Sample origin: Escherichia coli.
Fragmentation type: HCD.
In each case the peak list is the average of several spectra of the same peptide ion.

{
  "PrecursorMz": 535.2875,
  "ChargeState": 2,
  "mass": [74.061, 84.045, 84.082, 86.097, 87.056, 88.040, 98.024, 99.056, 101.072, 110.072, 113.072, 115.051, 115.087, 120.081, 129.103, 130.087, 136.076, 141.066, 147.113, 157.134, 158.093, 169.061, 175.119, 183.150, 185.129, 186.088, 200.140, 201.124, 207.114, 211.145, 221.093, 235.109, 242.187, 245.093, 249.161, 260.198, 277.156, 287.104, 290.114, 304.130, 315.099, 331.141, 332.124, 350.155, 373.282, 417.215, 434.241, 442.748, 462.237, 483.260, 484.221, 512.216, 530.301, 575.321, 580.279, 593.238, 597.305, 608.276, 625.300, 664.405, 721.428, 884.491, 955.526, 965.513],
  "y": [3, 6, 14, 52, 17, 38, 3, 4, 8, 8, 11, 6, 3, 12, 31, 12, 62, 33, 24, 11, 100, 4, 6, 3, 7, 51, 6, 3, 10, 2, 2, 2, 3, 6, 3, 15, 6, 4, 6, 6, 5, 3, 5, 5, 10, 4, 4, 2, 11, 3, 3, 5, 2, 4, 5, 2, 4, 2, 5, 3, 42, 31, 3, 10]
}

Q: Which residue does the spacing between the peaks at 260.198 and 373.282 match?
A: A gap of 113.084 fits leucine or isoleucine (L/I), residue mass 113.084.

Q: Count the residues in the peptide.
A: Residues: 9.

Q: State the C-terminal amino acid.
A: Lysine, K.

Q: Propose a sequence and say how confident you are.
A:
1. NAYGQYLLK (0.99)

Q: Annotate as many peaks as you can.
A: a2 158.093; Imm-Y 136.076; Imm-L/I 86.097; b2 186.088; y6 721.428; y7 884.491; y1-H2O 129.103; y1 147.113; a1 87.056; y2 260.198; Imm-K-NH3 84.082; y1-NH3 130.087; internal GQYL 462.237; y3 373.282; internal AY-CO 207.114; Imm-Q 101.072; Imm-Q-NH3 84.045; internal YL 277.156; internal YGQY 512.216; b3-NH3 332.124; b2-NH3 169.061; y7-NH3++ 434.241; y5 664.405; b3-H2O 331.141; y8 955.526; y2-H2O 242.187; internal YL-CO 249.161; internal AY 235.109; internal YG 221.093; y7++ 442.748

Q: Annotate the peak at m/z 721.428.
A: m/z 721.428 is assigned as y6, that is, the last 6 residues (GQYLLK), charge 1+.